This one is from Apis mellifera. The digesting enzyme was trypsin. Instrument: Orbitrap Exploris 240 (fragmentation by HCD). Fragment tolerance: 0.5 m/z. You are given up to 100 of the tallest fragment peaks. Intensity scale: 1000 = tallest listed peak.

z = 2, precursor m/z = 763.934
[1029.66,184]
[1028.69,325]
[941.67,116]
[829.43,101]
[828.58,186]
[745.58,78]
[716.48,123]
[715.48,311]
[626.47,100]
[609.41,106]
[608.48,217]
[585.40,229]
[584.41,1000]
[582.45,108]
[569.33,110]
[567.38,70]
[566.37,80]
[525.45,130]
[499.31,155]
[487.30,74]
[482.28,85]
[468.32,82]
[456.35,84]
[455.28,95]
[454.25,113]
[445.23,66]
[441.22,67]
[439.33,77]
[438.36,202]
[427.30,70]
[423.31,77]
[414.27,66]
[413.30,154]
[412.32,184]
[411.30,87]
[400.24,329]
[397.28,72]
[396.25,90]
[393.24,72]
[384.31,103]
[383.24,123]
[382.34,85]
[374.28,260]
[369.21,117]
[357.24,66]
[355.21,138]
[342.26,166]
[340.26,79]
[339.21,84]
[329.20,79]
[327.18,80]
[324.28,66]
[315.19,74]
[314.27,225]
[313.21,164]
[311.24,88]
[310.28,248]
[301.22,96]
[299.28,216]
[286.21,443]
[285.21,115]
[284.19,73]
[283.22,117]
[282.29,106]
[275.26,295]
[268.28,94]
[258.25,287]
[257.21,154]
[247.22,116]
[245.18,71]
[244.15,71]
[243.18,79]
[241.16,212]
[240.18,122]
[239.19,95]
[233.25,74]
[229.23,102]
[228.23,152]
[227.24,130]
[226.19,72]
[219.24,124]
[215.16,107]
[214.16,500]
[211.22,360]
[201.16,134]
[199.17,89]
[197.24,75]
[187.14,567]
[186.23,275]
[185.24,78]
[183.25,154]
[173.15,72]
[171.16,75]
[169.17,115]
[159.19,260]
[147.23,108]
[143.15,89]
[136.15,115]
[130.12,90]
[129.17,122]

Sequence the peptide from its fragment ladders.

For precursor m/z 763.934 and charge 2+: neutral mass 1525.853 Da.

y ladder (C-terminus first), start = water + proton (19.018):
y1 147.23: +128.21 = K/Q
y2 275.26: +128.03 = K/Q
y3 374.28: +99.02 = V
y4 487.30: +113.02 = L/I
y5 584.41: +97.11 = P
y6 715.48: +131.07 = M
y7 828.58: +113.10 = L/I
y8 941.67: +113.09 = L/I
y9 1028.69: +87.02 = S
What is left from the last y ion to MH+: 498.17 = an open gap

b ladder, read from the N-terminal end, beginning with a proton (1.007):
b ion 187.14: +186.13 = a gap, perhaps W, or A + D, or E + G, or S + V
b ion 286.21: +99.07 = V
b ion 400.24: +114.03 = N
b ion 499.31: +99.07 = V

Together the steps give [gap 186.13]VNVSLLMPLV(K/Q)(K/Q), with each open stretch written as its mass. Read L as L or I.

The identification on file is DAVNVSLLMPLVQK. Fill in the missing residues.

DA weighs 186.064, for the gap of 186.13.
Whole peptide: calculated 1525.854 Da, measured 1525.853.

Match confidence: firm
Annotated peaks: 129.17 = y1-H2O, 147.23 = y1, 159.19 = a2, 169.17 = b2-H2O, 187.14 = b2, 257.21 = y2-H2O, 258.25 = a3 or y2-NH3, 268.28 = b3-H2O, 275.26 = y2, 286.21 = b3, 357.24 = y3-NH3, 374.28 = y3, 383.24 = b4-NH3, 400.24 = b4, 482.28 = b5-NH3, 487.30 = y4, 499.31 = b5, 566.37 = y5-H2O, 569.33 = b6-NH3, 584.41 = y5, 585.40 = y5 isotope, 715.48 = y6, 716.48 = y6 isotope, 828.58 = y7, 829.43 = y7 isotope, 941.67 = y8, 1028.69 = y9, 1029.66 = y9 isotope